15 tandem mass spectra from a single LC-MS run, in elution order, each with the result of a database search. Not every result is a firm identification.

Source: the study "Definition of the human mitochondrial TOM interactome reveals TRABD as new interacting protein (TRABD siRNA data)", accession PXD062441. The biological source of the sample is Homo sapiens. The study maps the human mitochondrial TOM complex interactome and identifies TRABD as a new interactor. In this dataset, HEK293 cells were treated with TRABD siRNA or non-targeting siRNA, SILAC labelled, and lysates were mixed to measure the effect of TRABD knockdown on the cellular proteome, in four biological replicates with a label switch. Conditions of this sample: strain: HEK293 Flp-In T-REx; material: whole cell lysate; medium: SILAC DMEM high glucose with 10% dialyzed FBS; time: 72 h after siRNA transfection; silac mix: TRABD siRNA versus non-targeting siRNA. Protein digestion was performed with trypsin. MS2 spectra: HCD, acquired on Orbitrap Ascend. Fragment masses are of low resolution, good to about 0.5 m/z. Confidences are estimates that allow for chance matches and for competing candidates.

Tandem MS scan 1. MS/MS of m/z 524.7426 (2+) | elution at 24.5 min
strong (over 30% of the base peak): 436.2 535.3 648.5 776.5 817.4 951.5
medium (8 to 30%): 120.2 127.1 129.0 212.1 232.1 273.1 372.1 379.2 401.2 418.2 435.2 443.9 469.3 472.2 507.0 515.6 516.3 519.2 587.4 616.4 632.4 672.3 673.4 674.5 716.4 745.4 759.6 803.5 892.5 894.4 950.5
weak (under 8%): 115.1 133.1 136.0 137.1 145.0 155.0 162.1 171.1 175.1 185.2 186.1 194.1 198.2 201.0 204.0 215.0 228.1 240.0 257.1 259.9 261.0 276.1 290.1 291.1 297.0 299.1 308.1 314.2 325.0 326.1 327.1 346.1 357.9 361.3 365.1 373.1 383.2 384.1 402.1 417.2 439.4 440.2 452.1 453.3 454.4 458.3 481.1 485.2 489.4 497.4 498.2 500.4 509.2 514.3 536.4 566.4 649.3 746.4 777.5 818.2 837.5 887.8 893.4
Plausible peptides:
  AC[+57.0215]GQIFC[+57.0215]GK[+8.0142] (prob. 99%)
Formula: C37[13C]6H69N11[15N]2O13S2; Cleavages seen: 6 of 8
Annotated peaks: 817.4 = y7, 519.2 = y4, 894.4 = b8, 212.1 = y2, 515.6 = precursor-18^2, 372.1 = y3, 120.2 = imm F, 632.4 = y5, 232.1 = b2, 155.0 = y1, 417.2 = b4, 204.0 = a2, 194.1 = y2-18

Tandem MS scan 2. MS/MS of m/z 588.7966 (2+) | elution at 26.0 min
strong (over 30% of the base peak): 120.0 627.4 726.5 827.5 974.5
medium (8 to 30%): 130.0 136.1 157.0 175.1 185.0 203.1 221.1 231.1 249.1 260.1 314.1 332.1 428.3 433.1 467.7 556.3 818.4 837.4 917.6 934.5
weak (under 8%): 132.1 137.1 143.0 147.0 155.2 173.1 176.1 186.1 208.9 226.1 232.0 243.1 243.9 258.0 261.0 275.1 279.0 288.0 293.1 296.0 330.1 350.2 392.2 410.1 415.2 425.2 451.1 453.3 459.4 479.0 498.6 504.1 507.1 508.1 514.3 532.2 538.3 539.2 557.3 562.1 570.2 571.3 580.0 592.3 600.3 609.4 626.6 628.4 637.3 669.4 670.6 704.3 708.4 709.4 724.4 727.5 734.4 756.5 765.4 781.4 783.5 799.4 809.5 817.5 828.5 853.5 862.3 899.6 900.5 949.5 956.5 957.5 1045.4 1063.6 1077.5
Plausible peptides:
  TTFTVAQNER[+10.0083] (prob. 99%)
Formula: C43[13C]6H79N11[15N]4O18; Cleavages seen: 7 of 9
Annotated peaks: 627.4 = y5, 827.5 = y7, 726.5 = y6, 974.5 = y8, 120.0 = imm F, 556.3 = y4, 185.0 = b2-18 or y1, 175.1 = a2, 433.1 = b4-18, 332.1 = b3-18, 203.1 = b2, 428.3 = y3, 314.1 = y2, 956.5 = y8-18, 809.5 = y7-18, 557.3 = y4 13C, 628.4 = y5 13C, 350.2 = b3, 609.4 = y5-18, 708.4 = y6-18, 727.5 = y6 13C, 828.5 = y7 13C

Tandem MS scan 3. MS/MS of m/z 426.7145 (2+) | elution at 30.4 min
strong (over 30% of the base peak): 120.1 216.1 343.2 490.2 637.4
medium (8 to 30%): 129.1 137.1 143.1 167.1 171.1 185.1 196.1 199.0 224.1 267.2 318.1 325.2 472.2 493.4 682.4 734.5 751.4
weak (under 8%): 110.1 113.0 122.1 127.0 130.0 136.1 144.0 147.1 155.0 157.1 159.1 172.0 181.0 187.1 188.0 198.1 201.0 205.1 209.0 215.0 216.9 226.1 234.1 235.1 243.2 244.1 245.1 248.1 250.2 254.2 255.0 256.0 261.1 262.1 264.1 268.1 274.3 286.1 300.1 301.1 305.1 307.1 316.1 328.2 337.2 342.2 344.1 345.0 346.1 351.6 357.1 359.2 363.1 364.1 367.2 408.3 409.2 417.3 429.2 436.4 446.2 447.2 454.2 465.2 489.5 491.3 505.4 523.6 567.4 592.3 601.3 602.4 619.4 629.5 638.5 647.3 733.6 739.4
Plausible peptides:
  TNFFGTR[+10.0083] (prob. 99%)
Formula: C32[13C]6H55N7[15N]4O11; Cleavages seen: 6 of 6
Annotated peaks: 637.4 = y5, 490.2 = y4, 343.2 = y3, 216.1 = b2, 120.1 = imm F, 185.1 = y1, 751.4 = y6, 325.2 = y3-18, 472.2 = y4-18, 199.0 = b2-17, 167.1 = y1-18, 363.1 = b3, 619.4 = y5-18, 286.1 = y2, 198.1 = b2-18, 491.3 = y4 13C, 638.5 = y5 13C

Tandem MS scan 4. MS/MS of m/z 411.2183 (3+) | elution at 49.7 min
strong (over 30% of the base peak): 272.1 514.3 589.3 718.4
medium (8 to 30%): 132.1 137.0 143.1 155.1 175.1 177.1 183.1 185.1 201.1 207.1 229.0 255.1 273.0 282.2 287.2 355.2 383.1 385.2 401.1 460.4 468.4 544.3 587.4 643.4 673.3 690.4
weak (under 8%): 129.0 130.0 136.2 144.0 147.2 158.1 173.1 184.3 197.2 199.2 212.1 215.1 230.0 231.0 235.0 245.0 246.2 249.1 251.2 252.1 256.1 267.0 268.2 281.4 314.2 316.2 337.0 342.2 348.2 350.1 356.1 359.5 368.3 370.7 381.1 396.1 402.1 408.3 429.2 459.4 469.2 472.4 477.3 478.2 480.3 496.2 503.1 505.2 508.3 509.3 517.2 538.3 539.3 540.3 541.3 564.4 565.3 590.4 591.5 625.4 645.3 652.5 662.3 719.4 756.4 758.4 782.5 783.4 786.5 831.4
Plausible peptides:
  [+57.0215]-FRIDELEPR (prob. 55%)
  FRID[+57.0215]ELEPR (prob. 20%)
Annotated peaks for the leading candidate: 272.1 = y2, 718.4 = b5, 589.3 = b4, 514.3 = y4 or y8^2, 175.1 = y1, 177.1 = a1, 401.1 = y3, 383.1 = y3-18, 643.4 = y5, 201.1 = y3^2, 831.4 = b6, 758.4 = y6, 719.4 = b5 13C, 402.1 = y3 13C, 590.4 = b4 13C

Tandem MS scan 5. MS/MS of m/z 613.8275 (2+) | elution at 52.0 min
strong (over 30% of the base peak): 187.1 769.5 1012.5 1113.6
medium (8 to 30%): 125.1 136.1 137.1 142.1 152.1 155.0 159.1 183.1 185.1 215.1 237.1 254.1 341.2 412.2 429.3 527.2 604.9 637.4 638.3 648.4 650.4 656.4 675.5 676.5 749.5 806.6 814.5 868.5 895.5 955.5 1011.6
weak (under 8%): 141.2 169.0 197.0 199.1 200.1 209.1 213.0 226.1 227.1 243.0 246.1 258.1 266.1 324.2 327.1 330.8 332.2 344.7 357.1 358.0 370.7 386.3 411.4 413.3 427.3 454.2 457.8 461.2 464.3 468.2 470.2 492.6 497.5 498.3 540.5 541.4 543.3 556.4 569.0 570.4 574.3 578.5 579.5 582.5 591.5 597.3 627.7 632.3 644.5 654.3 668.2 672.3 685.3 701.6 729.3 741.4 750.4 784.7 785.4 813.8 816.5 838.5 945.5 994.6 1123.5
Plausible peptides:
  LTGSVLEDAWK[+8.0142] (prob. 99%)
Formula: C49[13C]6H87N11[15N]2O18; Cleavages seen: 8 of 10
Annotated peaks: 1012.5 = y9, 769.5 = y6, 187.1 = a2, 1113.6 = y10, 656.4 = y5, 955.5 = y8, 341.2 = y2 or b4-18, 868.5 = y7 or b9-18, 215.1 = b2, 412.2 = y3, 159.1 = imm W, 527.2 = y4, 155.0 = y1, 137.1 = y1-18, 254.1 = b3-18, 604.9 = precursor-18^2, 994.6 = y9-18, 413.3 = y3 13C, 324.2 = y2-17

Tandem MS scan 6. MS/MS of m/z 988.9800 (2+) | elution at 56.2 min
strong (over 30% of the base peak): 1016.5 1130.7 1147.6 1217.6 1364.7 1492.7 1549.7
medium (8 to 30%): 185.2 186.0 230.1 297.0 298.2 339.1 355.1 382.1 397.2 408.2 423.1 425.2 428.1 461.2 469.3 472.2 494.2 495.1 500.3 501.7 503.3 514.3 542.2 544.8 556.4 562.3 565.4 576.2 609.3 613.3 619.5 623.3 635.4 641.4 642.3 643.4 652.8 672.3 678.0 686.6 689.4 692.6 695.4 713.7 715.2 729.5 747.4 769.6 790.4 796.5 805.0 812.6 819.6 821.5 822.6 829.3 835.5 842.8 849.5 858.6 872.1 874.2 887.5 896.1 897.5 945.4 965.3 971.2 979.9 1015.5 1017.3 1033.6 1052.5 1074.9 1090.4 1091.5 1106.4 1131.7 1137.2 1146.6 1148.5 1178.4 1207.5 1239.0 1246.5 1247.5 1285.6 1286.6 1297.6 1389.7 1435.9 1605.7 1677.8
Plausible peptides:
  AVEQGGAFSNPETLDLYR[+10.0083] (prob. 99%)
Formula: C80[13C]6H131N19[15N]4O30; Cleavages seen: 13 of 17
Annotated peaks: 1016.5 = y8, 1364.7 = y11, 1217.6 = y10, 1549.7 = y14, 1130.7 = y9, 1492.7 = y13, 979.9 = precursor-18^2, 790.4 = y6, 613.3 = b7, 428.1 = b4, 461.2 = y3, 542.2 = b6, 514.3 = a6, 1017.3 = y8 13C, 1677.8 = y15, 689.4 = y5, 576.2 = y4, 609.3 = y10^2, 1131.7 = y9 13C, 672.3 = y5-17, 185.2 = y1

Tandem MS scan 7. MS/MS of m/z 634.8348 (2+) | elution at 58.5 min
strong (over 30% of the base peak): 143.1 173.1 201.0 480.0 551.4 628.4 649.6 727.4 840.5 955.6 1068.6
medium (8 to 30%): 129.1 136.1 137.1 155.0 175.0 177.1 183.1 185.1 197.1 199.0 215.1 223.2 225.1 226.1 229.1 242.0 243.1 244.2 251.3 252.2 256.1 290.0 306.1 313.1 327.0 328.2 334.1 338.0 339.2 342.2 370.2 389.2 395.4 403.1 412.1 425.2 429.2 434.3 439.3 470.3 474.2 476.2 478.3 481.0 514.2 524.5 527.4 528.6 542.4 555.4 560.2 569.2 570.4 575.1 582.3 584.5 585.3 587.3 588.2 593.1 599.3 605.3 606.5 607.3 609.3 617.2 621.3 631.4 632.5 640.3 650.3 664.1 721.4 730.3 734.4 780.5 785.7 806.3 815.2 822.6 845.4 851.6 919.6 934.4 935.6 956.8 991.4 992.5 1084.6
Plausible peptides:
  AEIDLVC[+57.0215]ELAK[+8.0142] (prob. 99%)
Formula: C48[13C]6H93N11[15N]2O19S; Cleavages seen: 7 of 10
Annotated peaks: 955.6 = y8, 201.0 = b2, 727.4 = y6, 1068.6 = y9, 628.4 = y5, 840.5 = y7, 173.1 = a2, 429.2 = b4, 155.0 = y1, 339.2 = y3, 478.3 = y8^2, 542.4 = b5, 183.1 = b2-18

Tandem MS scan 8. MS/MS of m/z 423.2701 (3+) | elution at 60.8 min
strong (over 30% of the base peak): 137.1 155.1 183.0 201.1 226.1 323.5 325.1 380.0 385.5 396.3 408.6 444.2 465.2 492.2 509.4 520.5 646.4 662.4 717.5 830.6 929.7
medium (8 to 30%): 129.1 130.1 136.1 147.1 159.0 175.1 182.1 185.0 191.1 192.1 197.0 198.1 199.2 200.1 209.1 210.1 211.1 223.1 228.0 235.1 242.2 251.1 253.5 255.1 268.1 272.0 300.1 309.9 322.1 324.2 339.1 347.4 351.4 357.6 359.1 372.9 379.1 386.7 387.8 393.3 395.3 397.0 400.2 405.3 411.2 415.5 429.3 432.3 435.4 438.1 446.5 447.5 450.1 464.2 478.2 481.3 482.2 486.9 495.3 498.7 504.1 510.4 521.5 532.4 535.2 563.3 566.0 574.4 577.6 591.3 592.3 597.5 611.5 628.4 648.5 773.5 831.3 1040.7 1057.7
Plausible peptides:
  LPQVLAHLGALK[+8.0142] (prob. 99%)
Formula: C53[13C]6H102N14[15N]2O14; Cleavages seen: 9 of 11
Annotated peaks: 509.4 = y5, 717.5 = y7, 830.6 = y8, 646.4 = y6, 183.0 = a2, 155.1 = y1, 396.3 = y4, 137.1 = y1-18, 929.7 = y9, 465.2 = b9^2 or y9^2, 510.4 = y5 13C, 1057.7 = y10, 268.1 = y2

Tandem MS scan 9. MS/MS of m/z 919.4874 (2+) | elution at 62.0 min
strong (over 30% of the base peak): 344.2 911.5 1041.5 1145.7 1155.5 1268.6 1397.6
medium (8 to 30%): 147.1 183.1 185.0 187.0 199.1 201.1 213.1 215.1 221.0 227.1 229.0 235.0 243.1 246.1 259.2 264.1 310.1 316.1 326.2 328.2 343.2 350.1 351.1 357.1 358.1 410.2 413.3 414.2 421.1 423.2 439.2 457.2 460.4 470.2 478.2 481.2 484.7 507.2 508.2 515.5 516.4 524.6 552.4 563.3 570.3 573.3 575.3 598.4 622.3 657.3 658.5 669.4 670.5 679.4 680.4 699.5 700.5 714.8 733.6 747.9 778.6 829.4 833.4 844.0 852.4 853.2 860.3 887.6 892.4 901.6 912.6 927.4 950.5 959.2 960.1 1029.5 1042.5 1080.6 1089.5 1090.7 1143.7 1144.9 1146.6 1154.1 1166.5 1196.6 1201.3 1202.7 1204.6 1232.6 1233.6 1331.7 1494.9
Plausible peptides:
  LITIEINPDC[+57.0215]AAITQR[+10.0083] (prob. 99%)
Formula: C72[13C]6H134N18[15N]4O26S; Cleavages seen: 11 of 15
Annotated peaks: 1041.5 = y9, 1155.5 = y10, 1268.6 = y11, 1397.6 = y12, 699.5 = y12^2, 310.1 = b3-18, 927.4 = y8-17, 829.4 = y7, 570.3 = b5, 328.2 = b3, 423.2 = b4-18, 227.1 = b2, 414.2 = y3, 199.1 = a2, 1042.5 = y9 13C, 598.4 = y5, 185.0 = y1, 669.4 = y6, 413.3 = a4

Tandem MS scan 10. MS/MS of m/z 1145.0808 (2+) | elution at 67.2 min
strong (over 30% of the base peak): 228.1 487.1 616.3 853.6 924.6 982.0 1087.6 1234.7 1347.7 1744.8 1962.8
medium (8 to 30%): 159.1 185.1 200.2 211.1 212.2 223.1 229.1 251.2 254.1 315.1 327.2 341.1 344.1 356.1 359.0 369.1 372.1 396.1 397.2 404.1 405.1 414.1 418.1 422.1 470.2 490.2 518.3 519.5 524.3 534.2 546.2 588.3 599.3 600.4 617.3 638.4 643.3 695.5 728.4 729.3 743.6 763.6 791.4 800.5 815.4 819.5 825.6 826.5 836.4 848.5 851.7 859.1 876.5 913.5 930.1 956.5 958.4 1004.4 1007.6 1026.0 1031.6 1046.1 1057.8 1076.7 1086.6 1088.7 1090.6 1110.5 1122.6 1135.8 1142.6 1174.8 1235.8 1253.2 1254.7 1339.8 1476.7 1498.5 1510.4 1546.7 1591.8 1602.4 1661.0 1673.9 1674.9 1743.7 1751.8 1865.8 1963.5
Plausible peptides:
  VQVPNC[+57.0215]DEIFYAGTGNLLLR[+10.0083] (prob. 99%)
Formula: C95[13C]6H159N23[15N]4O31S; Cleavages seen: 15 of 19
Annotated peaks: 1234.7 = y11, 1962.8 = y17, 1087.6 = y10, 982.0 = y17^2, 924.6 = y9, 228.1 = b2, 853.6 = y8, 1347.7 = y12, 1751.8 = y15, 1476.7 = y13, 1031.6 = y18^2, 876.5 = y15^2, 695.5 = y6, 185.1 = y1, 638.4 = y5, 1591.8 = y14, 1088.7 = y10 13C, 327.2 = b3, 396.1 = a4, 211.1 = b2-17, 200.2 = a2, 1235.8 = y11 13C, 1865.8 = y16, 524.3 = y4

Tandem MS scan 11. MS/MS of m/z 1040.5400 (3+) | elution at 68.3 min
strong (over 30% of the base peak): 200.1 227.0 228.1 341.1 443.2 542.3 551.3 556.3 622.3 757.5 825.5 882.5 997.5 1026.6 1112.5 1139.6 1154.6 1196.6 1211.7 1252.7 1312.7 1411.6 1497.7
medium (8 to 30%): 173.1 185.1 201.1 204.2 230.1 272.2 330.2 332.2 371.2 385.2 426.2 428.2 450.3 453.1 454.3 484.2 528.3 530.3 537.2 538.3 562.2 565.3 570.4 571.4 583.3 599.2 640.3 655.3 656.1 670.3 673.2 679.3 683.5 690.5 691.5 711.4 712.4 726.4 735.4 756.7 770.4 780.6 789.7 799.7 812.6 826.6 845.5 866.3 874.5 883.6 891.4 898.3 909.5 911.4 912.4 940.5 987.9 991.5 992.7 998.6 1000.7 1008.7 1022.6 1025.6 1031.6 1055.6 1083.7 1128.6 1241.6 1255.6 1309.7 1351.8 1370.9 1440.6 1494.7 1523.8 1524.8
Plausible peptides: unidentified

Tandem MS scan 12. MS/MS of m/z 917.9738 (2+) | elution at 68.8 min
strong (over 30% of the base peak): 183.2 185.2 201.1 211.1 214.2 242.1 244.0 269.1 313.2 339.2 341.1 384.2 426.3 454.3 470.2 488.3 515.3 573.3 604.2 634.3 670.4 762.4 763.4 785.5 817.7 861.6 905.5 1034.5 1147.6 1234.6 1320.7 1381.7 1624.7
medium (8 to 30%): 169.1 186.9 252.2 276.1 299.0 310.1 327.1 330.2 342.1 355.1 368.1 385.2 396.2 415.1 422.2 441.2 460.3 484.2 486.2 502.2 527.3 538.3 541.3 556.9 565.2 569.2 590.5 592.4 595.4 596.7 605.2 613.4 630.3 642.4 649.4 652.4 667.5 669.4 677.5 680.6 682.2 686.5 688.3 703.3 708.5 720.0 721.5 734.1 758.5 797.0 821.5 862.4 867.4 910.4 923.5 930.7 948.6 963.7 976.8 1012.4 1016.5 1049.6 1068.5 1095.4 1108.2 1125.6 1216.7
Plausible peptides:
  LPSGVFSLEFQDFVNK[+8.0142] (prob. 99%)
Formula: C80[13C]6H127N17[15N]2O25; Cleavages seen: 13 of 15
Annotated peaks: 426.3 = a5, 1234.6 = y10, 1381.7 = y11, 269.1 = y2, 1034.5 = y8, 861.6 = y15^2, 454.3 = b5, 905.5 = y7, 1624.7 = y14, 515.3 = y4, 1147.6 = y9, 183.2 = a2, 670.4 = b7-18, 211.1 = b2, 1320.7 = b12, 573.3 = a6, 1049.6 = a10, 630.3 = y5, 1016.5 = y8-18, 355.1 = b4, 688.3 = b7, 252.2 = y2-17, 368.1 = y3, 758.5 = y6

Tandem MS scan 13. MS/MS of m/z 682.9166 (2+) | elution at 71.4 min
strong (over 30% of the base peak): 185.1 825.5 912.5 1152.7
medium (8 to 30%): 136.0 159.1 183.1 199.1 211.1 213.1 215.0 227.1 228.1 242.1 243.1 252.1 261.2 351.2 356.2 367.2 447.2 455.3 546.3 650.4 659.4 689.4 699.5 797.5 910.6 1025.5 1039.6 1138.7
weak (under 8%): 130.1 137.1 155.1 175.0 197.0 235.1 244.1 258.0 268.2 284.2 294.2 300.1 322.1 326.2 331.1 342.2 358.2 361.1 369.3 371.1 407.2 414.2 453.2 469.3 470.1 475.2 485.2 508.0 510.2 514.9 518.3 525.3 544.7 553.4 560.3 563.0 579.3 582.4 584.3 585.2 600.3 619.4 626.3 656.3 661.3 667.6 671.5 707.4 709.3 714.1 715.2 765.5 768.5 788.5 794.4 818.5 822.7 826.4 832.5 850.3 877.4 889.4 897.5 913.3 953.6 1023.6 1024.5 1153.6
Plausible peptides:
  IVLELFADIVPK[+8.0142] (prob. 99%)
Formula: C60[13C]6H109N11[15N]2O17; Cleavages seen: 9 of 11
Annotated peaks: 185.1 = a2, 1152.7 = y10, 213.1 = b2, 910.6 = y8, 797.5 = y7, 252.1 = y2, 455.3 = b4, 650.4 = y6, 1039.6 = y9, 351.2 = y3, 326.2 = b3, 768.5 = b7-18, 579.3 = y5, 1153.6 = y10 13C, 155.1 = y1

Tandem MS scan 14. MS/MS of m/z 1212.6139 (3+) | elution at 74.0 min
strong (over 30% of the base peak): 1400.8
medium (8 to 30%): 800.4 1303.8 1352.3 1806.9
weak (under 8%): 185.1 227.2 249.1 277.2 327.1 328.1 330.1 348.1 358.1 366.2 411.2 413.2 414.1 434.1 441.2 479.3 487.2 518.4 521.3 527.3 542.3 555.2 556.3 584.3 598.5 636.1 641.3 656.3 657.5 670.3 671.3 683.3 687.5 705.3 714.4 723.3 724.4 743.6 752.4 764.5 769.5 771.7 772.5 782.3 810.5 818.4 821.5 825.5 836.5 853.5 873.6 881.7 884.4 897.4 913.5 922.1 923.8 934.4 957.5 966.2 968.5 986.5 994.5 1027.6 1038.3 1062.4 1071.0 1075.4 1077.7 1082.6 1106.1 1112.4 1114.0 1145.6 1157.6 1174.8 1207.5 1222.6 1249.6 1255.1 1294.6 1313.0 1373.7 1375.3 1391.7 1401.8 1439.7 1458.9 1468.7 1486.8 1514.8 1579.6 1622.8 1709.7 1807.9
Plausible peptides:
  TTYLEDLPPPPEYELAPSK[+8.0142]LEEEVDDVFLIR[+10.0083] (prob. 99%)
Formula: C154[13C]12H253N29[15N]6O55; Cleavages seen: 15 of 30
Annotated peaks: 1400.8 = y24^2, 1303.8 = y22^2, 1352.3 = y23^2, 1806.9 = y15, 723.3 = b6, 772.5 = y6, 705.3 = b6-18, 657.5 = y5, 479.3 = b4, 1486.8 = y12, 836.5 = b7, 411.2 = y3, 1373.7 = y11, 818.4 = b7-18, 1807.9 = y15 13C, 1514.8 = y26^2, 724.4 = b6 13C, 1375.3 = b24^2, 986.5 = y8, 366.2 = b3

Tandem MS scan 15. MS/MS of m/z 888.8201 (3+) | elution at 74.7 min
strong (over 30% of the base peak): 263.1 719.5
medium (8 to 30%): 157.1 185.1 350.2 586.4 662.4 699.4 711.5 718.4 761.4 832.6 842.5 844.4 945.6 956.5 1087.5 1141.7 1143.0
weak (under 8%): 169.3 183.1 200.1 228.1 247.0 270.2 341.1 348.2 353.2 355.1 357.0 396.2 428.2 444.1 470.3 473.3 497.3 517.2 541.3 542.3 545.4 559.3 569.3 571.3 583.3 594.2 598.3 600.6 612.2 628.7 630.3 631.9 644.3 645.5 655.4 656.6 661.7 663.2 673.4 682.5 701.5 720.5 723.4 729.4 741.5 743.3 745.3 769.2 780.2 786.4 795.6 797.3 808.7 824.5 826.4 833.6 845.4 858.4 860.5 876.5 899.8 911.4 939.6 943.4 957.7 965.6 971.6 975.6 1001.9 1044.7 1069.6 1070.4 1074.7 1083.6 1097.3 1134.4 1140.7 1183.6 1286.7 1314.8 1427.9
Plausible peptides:
  FSSAVGLVTIVEC[+57.0215]C[+57.0215]PVLLGPPLLGR[+10.0083] (prob. 99%)
Formula: C114[13C]6H200N26[15N]4O33S2; Cleavages seen: 11 of 24
Annotated peaks: 719.5 = y7, 662.4 = y6, 832.6 = y8, 945.6 = y9, 1141.7 = y11, 1087.5 = y20^2, 185.1 = y1, 844.4 = b9-18, 761.4 = b8, 720.5 = y7 13C, 1044.7 = y10, 975.6 = b10, 1074.7 = b11, 701.5 = y7-18, 833.6 = y8 13C